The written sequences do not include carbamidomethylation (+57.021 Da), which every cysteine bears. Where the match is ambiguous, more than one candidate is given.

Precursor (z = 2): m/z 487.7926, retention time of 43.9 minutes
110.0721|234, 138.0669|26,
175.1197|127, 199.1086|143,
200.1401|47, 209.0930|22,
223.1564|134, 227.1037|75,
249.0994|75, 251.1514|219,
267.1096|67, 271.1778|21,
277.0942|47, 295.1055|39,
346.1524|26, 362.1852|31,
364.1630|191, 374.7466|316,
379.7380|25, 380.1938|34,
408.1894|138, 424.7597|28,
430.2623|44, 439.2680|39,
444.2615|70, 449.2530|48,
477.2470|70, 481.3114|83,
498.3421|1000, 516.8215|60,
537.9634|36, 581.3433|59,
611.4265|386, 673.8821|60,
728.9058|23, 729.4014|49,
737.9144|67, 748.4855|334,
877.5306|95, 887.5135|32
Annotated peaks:
m/z 110.0721: immonium H
m/z 175.1197: y1
m/z 199.1086: a2
m/z 209.0930: b2-H2O
m/z 223.1564: int HL-CO
m/z 227.1037: b2
m/z 249.0994: int EH-H2O
m/z 251.1514: int HL
m/z 267.1096: int EH
m/z 271.1778: y2-NH3
m/z 346.1524: b3-H2O
m/z 362.1852: int EHL-H2O
m/z 364.1630: b3
m/z 374.7466: y6 2+
m/z 380.1938: int EHL
m/z 430.2623: y7-H2O 2+
m/z 439.2680: y7 2+
m/z 449.2530: a4
m/z 477.2470: b4
m/z 481.3114: y4-NH3
m/z 498.3421: y4
m/z 611.4265: y5
m/z 748.4855: y6
m/z 877.5306: y7
Suggested sequence: PEHLPLLR
Confidence: almost certain
Modifications: none; Molecular formula: C45H75N13O11; Monoisotopic mass: 973.5709 Da; Precursor error: -0.3 ppm; Protein: m7GpppX diphosphatase (DCPS, Q96C86); Taxon: Homo sapiens; Observed mass: 973.571 Da; Order taken from the database: P5-L7

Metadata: Taxon: Homo sapiens. Fragmentation method: HCD.